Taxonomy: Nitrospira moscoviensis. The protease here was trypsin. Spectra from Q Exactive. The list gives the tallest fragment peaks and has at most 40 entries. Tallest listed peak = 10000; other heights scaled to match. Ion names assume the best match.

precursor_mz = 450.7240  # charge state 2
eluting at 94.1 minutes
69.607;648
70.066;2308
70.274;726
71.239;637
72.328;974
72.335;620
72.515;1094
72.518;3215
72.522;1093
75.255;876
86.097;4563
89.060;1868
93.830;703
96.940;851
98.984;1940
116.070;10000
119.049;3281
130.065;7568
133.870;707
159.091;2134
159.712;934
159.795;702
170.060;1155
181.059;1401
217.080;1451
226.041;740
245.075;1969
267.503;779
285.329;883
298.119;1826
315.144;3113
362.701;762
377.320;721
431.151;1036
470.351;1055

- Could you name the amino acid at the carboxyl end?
  P (proline).

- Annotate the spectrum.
  70.066 immonium P | 86.097 immonium L/I | 116.070 y1 | 159.091 immonium W | 217.080 a2 | 245.075 b2 | 431.151 b3

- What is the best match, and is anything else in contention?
  DEWQLLP (prob. 85%)

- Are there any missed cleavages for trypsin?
  Zero missed sites.

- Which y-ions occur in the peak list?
  y1.